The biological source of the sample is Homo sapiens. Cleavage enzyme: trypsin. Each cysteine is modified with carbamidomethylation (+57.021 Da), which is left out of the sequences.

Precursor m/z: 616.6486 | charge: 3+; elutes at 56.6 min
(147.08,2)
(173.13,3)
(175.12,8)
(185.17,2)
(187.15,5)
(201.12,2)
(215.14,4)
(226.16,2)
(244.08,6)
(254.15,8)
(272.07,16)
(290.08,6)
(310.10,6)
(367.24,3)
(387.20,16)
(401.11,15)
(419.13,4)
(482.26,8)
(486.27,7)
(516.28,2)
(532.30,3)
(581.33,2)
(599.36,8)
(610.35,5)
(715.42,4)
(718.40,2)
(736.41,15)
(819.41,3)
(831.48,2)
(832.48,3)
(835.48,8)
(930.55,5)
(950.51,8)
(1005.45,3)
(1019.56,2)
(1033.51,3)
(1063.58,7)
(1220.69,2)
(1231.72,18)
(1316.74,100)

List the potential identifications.
1. ECELPK[+27.9949]IDVHLVPDR (strong)

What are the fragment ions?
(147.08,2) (n/a)
(173.13,3) (n/a)
(175.12,8) (y1)
(185.17,2) (n/a)
(187.15,5) (n/a)
(201.12,2) (n/a)
(215.14,4) (n/a)
(226.16,2) (int(PK[+27.9949]-CO))
(244.08,6) (n/a)
(254.15,8) (int(PK[+27.9949]))
(272.07,16) (b2-H2O)
(290.08,6) (b2)
(310.10,6) (n/a)
(367.24,3) (int(LPK[+27.9949]))
(387.20,16) (y3)
(401.11,15) (b3-H2O)
(419.13,4) (b3)
(482.26,8) (int(PK[+27.9949]ID))
(486.27,7) (y4)
(516.28,2) (n/a)
(532.30,3) (y9++)
(581.33,2) (int(PK[+27.9949]IDV))
(599.36,8) (y5)
(610.35,5) (y10++)
(715.42,4) (y12++)
(718.40,2) (y6-H2O)
(736.41,15) (y6)
(819.41,3) (n/a)
(831.48,2) (n/a)
(832.48,3) (n/a)
(835.48,8) (y7)
(930.55,5) (n/a)
(950.51,8) (y8)
(1005.45,3) (n/a)
(1019.56,2) (n/a)
(1033.51,3) (n/a)
(1063.58,7) (y9)
(1220.69,2) (n/a)
(1231.72,18) (n/a)
(1316.74,100) (y11)

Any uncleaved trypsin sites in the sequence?
None present.

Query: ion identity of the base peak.
m/z 1316.74 is labelled y11, which refers to the last 11 residues (PKIDVHLVPDR), charge 1+.